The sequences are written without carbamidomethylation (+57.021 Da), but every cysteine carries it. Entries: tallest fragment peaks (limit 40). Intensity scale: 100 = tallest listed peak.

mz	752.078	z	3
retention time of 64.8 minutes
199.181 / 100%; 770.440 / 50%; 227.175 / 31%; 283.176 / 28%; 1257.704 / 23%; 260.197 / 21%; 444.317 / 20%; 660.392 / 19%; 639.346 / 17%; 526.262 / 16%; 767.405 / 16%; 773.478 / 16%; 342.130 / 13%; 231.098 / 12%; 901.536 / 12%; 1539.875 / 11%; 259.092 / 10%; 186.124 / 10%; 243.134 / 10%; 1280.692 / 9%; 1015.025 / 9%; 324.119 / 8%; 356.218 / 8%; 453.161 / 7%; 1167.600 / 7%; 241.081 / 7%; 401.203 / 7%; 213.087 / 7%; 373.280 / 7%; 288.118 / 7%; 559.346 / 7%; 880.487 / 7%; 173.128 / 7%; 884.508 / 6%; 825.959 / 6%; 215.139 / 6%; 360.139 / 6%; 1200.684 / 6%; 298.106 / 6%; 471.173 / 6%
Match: LIEETEPGKGGEIQITDALLK, probability 99%
Elemental formula: C99H168N24O35; Calculated monoisotopic mass: 2253.2104 Da; Explained intensity: 83%; Bond coverage: 12 of 20
Interpreted peaks: {"260.197": "y2", "373.280": "y3", "444.317": "y4", "559.346": "y5", "660.392": "y6", "773.478": "y7", "901.536": "y8", "1200.684": "y11", "1257.704": "y12", "1539.875": "y15", "770.440": "y15^2+", "227.175": "b2", "356.218": "b3", "884.508": "y8-NH3", "825.959": "y16-H2O^2+", "199.181": "a2", "186.124": "int GK", "213.087": "int ET-H2O", "215.139": "int IT", "231.098": "int ET", "241.081": "int EE-H2O", "243.134": "int IE", "259.092": "int EE", "283.176": "int PGK", "288.118": "int TDA", "342.130": "int EET-H2O", "360.139": "int EET", "401.203": "int ITDA", "526.262": "int PGKGGE"}

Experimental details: Digestion of the proteins employed trypsin. The peptide ions were fragmented by HCD; the mass spectrometer was Q Exactive.